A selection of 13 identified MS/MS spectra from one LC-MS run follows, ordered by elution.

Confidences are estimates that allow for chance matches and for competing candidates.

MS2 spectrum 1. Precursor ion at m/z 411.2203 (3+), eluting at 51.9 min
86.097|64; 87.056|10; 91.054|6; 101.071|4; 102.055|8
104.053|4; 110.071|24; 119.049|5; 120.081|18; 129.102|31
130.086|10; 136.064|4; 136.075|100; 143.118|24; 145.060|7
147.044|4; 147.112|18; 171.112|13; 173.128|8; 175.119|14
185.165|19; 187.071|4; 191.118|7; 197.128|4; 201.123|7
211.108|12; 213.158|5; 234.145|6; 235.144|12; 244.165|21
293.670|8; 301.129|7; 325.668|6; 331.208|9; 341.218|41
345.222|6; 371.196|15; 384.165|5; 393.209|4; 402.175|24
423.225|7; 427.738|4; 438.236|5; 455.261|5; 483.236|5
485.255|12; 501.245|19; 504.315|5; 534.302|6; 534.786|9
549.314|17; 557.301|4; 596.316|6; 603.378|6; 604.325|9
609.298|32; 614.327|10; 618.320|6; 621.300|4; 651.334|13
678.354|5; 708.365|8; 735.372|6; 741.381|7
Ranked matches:
#1 TYHVIYNPPK (99%)
Mass error: -0.5 ppm; Measured neutral mass: 1230.639 Da; Stretches of unproven order: T1-H3
Peaks accounted for: imm Y = 136.075; imm L/I = 86.097; y3 = 341.218; y1-H2O = 129.102; b3 = 402.175; imm H = 110.071; y2 = 244.165; b4 = 501.245; int. VI-CO = 185.165; y1 = 147.112; y3++ = 171.112; imm N = 87.056; b5 = 614.327; y1-NH3 = 130.086; int. YH = 301.129; y5 = 618.320; b5-H2O = 596.316; y4-NH3 = 438.236; y4 = 455.261; b3-H2O = 384.165; b4-H2O = 483.236; int. VI = 213.158

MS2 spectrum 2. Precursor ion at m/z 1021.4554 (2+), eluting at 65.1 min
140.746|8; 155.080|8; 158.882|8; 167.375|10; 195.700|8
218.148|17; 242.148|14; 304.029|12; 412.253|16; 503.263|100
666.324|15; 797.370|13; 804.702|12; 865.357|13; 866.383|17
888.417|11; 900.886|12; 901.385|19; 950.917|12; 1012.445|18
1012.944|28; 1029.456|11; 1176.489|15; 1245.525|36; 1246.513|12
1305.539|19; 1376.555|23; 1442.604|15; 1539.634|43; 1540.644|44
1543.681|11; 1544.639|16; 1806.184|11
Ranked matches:
#1 AAVAGETHEYTDMYPGMAK (99%)
Mass error: +2.0 ppm; Measured neutral mass: 2040.896 Da; Stretches of unproven order: A1-V3, G5-T7, T11-D12, P15-M17, A18-K19
Peaks accounted for: y5 = 503.263; b14 13C = 1540.644; b14 = 1539.634; b12 = 1245.525; p-NH3++ = 1012.944; b13 = 1376.555; y11 = 1305.539; y16++ 13C = 901.385; p-H2O++ = 1012.445; y2 = 218.148; b9 = 866.383; y10 = 1176.489; y6 = 666.324; y12 = 1442.604; b3 = 242.148; y15++ = 865.357; y7 = 797.370; y16++ = 900.886; b10 = 1029.456; int. PG = 155.080

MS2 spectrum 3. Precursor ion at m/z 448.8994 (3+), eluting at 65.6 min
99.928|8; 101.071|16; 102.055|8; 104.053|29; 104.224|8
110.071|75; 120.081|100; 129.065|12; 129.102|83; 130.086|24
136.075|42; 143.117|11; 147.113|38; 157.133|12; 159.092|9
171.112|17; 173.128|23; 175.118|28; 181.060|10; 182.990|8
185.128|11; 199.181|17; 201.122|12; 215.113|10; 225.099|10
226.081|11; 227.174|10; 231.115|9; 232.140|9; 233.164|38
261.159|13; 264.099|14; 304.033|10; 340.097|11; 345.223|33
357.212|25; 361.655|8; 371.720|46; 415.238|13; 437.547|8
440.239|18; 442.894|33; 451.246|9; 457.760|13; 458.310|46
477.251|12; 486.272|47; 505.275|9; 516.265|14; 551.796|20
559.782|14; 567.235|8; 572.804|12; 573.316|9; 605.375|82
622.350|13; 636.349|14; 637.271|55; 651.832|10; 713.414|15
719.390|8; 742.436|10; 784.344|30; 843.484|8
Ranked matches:
#1 QNMGATHFIIGR (99%)
Mass error: -0.3 ppm; Measured neutral mass: 1343.676 Da; Stretches of unproven order: Q1-N2
Peaks accounted for: imm F = 120.081; y5 = 605.375; imm H = 110.071; y9++ = 486.272; y4 = 458.310; y6++ = 371.720; int. FI-CO = 233.164; y3 = 345.223; p-H2O+++ = 442.894; imm M = 104.053; y1 = 175.118; y10++ = 551.796; int. IG = 171.112; int. II-CO = 199.181; a1 = 101.071; int. FI = 261.159; y8++ = 457.760; int. GA = 129.065; int. IG-CO = 143.117; b2-NH3 = 226.081; a2 = 215.113; y6 = 742.436; int. II = 227.174; b2-H2O = 225.099; y2 = 232.140; b7-H2O++ = 361.655; y7 = 843.484

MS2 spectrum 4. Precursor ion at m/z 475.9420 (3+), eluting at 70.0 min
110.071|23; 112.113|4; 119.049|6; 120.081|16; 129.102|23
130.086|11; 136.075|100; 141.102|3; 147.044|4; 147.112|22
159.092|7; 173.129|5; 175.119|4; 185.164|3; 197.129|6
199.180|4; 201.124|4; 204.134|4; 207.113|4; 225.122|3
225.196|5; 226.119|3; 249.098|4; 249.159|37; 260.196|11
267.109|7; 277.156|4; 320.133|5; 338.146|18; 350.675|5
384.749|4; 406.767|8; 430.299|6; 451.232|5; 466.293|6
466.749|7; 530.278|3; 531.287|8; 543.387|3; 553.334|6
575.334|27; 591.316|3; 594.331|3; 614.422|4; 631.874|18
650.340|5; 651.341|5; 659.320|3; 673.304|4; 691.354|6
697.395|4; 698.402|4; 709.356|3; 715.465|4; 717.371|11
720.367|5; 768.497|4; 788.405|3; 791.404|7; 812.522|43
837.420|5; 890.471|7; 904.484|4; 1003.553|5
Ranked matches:
#1 YLAEHPTAIAVLK (99%)
Mass error: +1.0 ppm; Measured neutral mass: 1424.804 Da; Stretches of unproven order: A3-H5, A10-V11
Peaks accounted for: imm Y = 136.075; y8 = 812.522; a2 = 249.159; y11++ = 575.334; y1-H2O = 129.102; imm H = 110.071; y1 = 147.112; int. AEH = 338.146; y12++ = 631.874; y1-NH3 = 130.086; y2 = 260.196; y8++ = 406.767; int. EH = 267.109; int. PTAIAV = 553.334; y9-H2O++ = 466.293; y4 = 430.299; int. AEH-H2O = 320.133; int. LAEH = 451.232; b2 = 277.156; y7 = 715.465; int. EH-H2O = 249.098; y6 = 614.422; y5 = 543.387

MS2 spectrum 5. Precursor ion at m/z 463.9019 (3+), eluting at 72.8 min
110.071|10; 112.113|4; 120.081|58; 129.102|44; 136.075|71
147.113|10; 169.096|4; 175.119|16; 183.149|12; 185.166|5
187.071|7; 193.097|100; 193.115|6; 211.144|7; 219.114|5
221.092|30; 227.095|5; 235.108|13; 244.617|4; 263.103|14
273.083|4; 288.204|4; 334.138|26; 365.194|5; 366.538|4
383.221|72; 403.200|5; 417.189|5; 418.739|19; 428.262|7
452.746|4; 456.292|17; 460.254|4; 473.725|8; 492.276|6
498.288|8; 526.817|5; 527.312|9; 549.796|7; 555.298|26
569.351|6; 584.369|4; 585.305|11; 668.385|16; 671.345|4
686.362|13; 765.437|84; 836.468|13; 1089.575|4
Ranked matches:
#1 GYADFAPLGHSVR (99%)
Mass error: +0.1 ppm; Measured neutral mass: 1388.684 Da; Stretches of unproven order: G1-Y2, G9-V12
Peaks accounted for: a2 = 193.097; y7 = 765.437; y7++ = 383.221; imm Y = 136.075; imm F = 120.081; b2 = 221.092; y5 = 555.298; int. ADF = 334.138; y8++ = 418.739; y1 = 175.119; y6 = 668.385; int. DF = 263.103; y8 = 836.468; int. YA = 235.108; int. PL-CO = 183.149; y11++ = 585.305; imm H = 110.071; y10++ = 549.796; int. AD = 187.071; int. PL = 211.144; y9++ = 492.276; int. FA = 219.114; int. AP = 169.096

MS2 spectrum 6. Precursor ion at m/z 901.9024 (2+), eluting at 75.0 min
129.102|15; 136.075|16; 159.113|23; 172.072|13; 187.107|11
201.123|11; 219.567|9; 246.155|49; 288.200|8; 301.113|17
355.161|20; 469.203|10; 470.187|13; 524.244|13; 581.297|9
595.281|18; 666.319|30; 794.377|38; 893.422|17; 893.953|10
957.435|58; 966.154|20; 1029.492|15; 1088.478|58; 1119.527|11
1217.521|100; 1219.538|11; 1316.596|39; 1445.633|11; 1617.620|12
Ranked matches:
#1 SVGNEVEMYQAAYDAR (99%)
Mass error: -2.1 ppm; Measured neutral mass: 1801.790 Da; Stretches of unproven order: S1-V2, G3-N4, Y13-D14, A15-R16
Peaks accounted for: y10 = 1217.521; y8 = 957.435; y9 = 1088.478; y2 = 246.155; y11 = 1316.596; y7 = 794.377; y6 = 666.319; a2 = 159.113; y5 = 595.281; int. GNE = 301.113; imm Y = 136.075; b5-NH3 = 470.187; y4 = 524.244; int. GN = 172.072; b2 = 187.107; y12 = 1445.633; b5-H2O = 469.203

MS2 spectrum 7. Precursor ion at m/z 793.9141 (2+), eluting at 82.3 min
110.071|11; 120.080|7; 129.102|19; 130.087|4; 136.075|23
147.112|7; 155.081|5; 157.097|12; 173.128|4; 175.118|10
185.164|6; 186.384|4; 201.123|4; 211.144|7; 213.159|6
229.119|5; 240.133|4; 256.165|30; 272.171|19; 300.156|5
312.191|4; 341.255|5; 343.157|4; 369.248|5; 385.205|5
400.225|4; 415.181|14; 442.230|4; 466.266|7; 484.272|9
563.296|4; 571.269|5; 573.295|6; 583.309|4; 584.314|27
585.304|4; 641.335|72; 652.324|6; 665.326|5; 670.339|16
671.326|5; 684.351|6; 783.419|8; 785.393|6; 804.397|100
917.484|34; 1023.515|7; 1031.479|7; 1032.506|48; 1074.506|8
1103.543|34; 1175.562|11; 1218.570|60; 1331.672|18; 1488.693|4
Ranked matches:
#1 VGVLDADIYGPSQPR (99%)
Mass error: +2.3 ppm; Measured neutral mass: 1585.814 Da; Stretches of unproven order: V1-G2, P11-S12
Peaks accounted for: y7 = 804.397; y6 = 641.335; y11 = 1218.570; y9 = 1032.506; y8 = 917.484; y10 = 1103.543; b3 = 256.165; y5 = 584.314; imm Y = 136.075; a2 = 129.102; y2 = 272.171; b7 = 670.339; int. LDAD = 415.181; b2 = 157.097; y1 = 175.118; b5 = 484.272; b8 = 783.419; b5-H2O = 466.266; int. VL-CO = 185.164; int. VL = 213.159; b7-H2O = 652.324; p-NH3++ = 785.393; int. GP = 155.081; b4 = 369.248; a4 = 341.255; int. LD = 229.119; int. LDA = 300.156; int. GVLD = 385.205; int. LD-CO = 201.123; y3 = 400.225

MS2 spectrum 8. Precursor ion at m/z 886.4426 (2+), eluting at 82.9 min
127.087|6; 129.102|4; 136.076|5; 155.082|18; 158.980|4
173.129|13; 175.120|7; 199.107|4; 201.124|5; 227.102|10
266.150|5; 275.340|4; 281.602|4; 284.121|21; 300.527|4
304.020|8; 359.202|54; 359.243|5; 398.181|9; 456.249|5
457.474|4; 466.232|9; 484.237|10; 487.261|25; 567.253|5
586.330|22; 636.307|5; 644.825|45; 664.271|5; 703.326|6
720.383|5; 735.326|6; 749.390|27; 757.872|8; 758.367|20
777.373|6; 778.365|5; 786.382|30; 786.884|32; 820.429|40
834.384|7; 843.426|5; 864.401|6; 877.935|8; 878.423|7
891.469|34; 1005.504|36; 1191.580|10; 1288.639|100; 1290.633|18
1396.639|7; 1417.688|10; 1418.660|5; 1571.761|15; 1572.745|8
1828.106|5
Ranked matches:
#1 SIGPEPWNAAYVQPSR (99%)
Mass error: +1.0 ppm; Measured neutral mass: 1770.871 Da; Stretches of unproven order: S1-I2, P14-S15
Peaks accounted for: y11 = 1288.639; y3 = 359.202; y11++ = 644.825; y7 = 820.429; y9 = 1005.504; y8 = 891.469; y14++ 13C = 786.884; y14++ = 786.382; y6 = 749.390; y4 = 487.261; y5 = 586.330; int. GPE = 284.121; int. GP = 155.082; y14 = 1571.761; a2 = 173.129; y10 = 1191.580; int. PE = 227.102; y12 = 1417.688; b5 = 484.237; int. PWN = 398.181; b5-H2O = 466.232; p-NH3++ = 877.935; y13++ = 757.872; y1 = 175.120; b13-NH3 = 1396.639; int. GP-CO = 127.087; y14-H2O++ = 777.373; b8-NH3 = 864.401; imm Y = 136.076; y11-NH3++ = 636.307; b2 = 201.124; int. PE-CO = 199.107

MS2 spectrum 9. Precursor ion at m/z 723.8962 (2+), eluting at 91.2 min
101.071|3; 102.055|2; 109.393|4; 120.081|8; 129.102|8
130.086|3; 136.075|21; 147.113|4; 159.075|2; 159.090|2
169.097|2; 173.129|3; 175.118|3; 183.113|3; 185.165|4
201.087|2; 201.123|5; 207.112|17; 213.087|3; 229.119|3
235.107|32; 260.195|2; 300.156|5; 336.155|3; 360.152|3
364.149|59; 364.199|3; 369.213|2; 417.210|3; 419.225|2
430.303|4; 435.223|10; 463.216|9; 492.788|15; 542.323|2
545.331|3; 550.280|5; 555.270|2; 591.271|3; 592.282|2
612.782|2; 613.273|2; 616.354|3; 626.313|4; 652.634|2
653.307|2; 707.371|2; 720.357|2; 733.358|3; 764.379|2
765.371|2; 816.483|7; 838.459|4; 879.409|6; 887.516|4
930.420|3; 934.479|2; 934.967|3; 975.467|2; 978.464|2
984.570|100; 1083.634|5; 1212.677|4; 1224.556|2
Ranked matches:
#1 YAEVPASIADAVIK (99%)
Mass error: +0.9 ppm; Measured neutral mass: 1445.778 Da; Stretches of unproven order: Y1-A2, S7-A9, A11-V12
Peaks accounted for: y10 = 984.570; b3 = 364.149; b2 = 235.107; imm Y = 136.075; a2 = 207.112; y10++ = 492.788; a4 = 435.223; b4 = 463.216; y1-H2O = 129.102; y8 = 816.483; y11 = 1083.634; int. SI = 201.123; int. AEV = 300.156; y1 = 147.113; y12 = 1212.677; y4 = 430.303; y9 = 887.516; int. SI-H2O = 183.113; int. SI-CO = 173.129; a3 = 336.155; int. EV = 229.119; y5 = 545.331; y1-NH3 = 130.086; int. AE = 201.087; int. PASI = 369.213; imm E = 102.055; y2 = 260.195; int. PA = 169.097; y11++ = 542.323; int. AS = 159.075

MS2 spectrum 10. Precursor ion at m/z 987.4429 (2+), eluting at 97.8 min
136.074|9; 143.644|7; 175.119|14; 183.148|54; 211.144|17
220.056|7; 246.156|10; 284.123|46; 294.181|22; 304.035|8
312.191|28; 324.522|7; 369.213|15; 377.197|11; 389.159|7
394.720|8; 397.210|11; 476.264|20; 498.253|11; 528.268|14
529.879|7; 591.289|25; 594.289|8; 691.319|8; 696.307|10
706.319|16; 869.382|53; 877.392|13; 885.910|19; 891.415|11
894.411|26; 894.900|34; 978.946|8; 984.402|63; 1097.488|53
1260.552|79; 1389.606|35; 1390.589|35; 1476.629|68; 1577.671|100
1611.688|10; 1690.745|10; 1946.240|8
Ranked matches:
#1 ADPITSEYLDYDDVMAR (99%)
Mass error: -0.6 ppm; Measured neutral mass: 1972.871 Da; Stretches of unproven order: A1-D2
Peaks accounted for: y13 = 1577.671; y10 = 1260.552; y12 = 1476.629; y8 = 984.402; int. PI-CO = 183.148; y7 = 869.382; y9 = 1097.488; b3 = 284.123; y11 = 1389.606; int. PIT = 312.191; y15++ = 894.411; y5 = 591.289; int. PIT-H2O = 294.181; y4 = 476.264; y15-NH3++ = 885.910; int. PI = 211.144; y6 = 706.319; a4 = 369.213; y1 = 175.119; int. PITSE = 528.268; b8 = 877.392; b4 = 397.210; y3 = 377.197; b5 = 498.253; y2 = 246.156; b7-H2O = 696.307; y14 = 1690.745; imm Y = 136.074

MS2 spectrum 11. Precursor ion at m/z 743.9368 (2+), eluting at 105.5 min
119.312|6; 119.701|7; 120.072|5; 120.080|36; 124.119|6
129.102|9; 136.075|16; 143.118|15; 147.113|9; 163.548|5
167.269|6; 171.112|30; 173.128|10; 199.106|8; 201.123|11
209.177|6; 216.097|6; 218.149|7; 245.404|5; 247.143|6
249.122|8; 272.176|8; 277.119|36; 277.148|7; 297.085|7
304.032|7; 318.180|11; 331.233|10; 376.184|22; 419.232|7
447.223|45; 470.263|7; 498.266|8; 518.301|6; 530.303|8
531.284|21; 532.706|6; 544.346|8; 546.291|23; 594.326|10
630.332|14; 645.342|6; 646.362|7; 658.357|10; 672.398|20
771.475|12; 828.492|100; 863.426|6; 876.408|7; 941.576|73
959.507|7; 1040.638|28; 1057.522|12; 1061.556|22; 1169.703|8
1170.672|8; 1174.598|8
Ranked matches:
#1 AVFEVLGVQNVLAK (99%)
Mass error: +2.4 ppm; Measured neutral mass: 1485.859 Da; Stretches of unproven order: A1-V2, N10-V11
Peaks accounted for: y8 = 828.492; y9 = 941.576; b4 = 447.223; int. FE = 277.119; imm F = 120.080; b2 = 171.112; y10 = 1040.638; b5 = 546.291; int. VFE = 376.184; y6 = 672.398; a2 = 143.118; y7 = 771.475; b3 = 318.180; y2-NH3 = 201.123; y3 = 331.233; y1 = 147.113; y1-H2O = 129.102; y5 = 544.346; int. FE-CO = 249.122; y2 = 218.149; int. VF = 247.143

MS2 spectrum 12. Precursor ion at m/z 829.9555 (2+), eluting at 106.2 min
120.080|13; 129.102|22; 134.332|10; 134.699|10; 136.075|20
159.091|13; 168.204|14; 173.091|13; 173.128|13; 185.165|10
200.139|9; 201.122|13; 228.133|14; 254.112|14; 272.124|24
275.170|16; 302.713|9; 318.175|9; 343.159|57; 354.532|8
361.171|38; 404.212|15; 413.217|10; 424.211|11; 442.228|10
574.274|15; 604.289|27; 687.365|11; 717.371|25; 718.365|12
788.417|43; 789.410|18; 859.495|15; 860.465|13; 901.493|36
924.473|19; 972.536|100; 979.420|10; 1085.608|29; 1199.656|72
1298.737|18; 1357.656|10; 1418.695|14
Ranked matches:
#1 STTAVNIALALAEEGAK (85%)
#2 STTAVNLALALAEEGAK (15%)
The I/L forms fit the peaks equally well.
Mass error: +4.7 ppm; Measured neutral mass: 1657.896 Da; Stretches of unproven order: S1-A4, A12-E13, G15-K17
Peaks accounted for under the best match: y10 = 972.536; y12 = 1199.656; b4-H2O = 343.159; y8 = 788.417; b4 = 361.171; y9 = 901.493; y11 = 1085.608; y6 = 604.289; y7 = 717.371; b3-H2O = 272.124; y1-H2O = 129.102; y13 = 1298.737; y3 = 275.170; b6 = 574.274; y4 = 404.212; int. NI = 228.133; int. TA = 173.091; y2-NH3 = 201.122; b7 = 687.365; b5-H2O = 442.228; y2-H2O = 200.139

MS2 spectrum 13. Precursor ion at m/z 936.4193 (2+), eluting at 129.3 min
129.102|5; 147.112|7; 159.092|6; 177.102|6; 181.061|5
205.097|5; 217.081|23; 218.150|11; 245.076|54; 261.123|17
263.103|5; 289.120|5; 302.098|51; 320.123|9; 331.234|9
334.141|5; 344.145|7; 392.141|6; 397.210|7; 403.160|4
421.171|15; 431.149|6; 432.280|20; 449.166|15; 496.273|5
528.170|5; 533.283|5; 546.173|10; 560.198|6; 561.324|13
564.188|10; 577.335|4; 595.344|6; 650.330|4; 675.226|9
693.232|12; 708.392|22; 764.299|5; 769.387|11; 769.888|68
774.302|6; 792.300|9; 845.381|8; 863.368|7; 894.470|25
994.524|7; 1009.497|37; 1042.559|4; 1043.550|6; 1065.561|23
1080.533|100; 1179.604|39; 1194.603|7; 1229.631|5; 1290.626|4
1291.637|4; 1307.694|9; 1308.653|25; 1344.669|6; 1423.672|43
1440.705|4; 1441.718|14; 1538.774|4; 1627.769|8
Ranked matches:
#1 DEGFDEVADWFETLAK (99%)
Mass error: -1.1 ppm; Measured neutral mass: 1870.824 Da; Stretches of unproven order: D1-E2
Peaks accounted for: y9 = 1080.533; b2 = 245.076; b3 = 302.098; y12 = 1423.672; y10 = 1179.604; y8 = 1009.497; y7 = 894.470; y11 = 1308.653; a2 = 217.081; y6 = 708.392; y4 = 432.280; a4 = 421.171; b4 = 449.166; y5 = 561.324; b6 = 693.232; y2 = 218.150; b5 = 564.188; y3 = 331.234; int. GFD = 320.123; b6-H2O = 675.226; b7 = 792.300; y14 = 1627.769; int. DEV = 344.145; y1 = 147.112; int. FDE = 392.141; int. GF-CO = 177.102; imm W = 159.092; int. GF = 205.097; y1-H2O = 129.102; int. FD = 263.103; int. EGF = 334.141; y11-H2O 13C = 1291.637; y11-H2O = 1290.626

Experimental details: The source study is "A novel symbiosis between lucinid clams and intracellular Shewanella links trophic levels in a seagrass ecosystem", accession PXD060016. Metaproteomic study of gill tissue from the lucinid clam Loripes orbiculatus collected in intertidal seagrass meadows at two sites, characterising the sulfur-oxidizing symbiont and a novel intracellular Shewanella symbiont. Twenty specimens (10 per site) were analysed. Proteolysis was carried out with trypsin. Mass spectrometer: Q Exactive HF. Fragmentation method: HCD.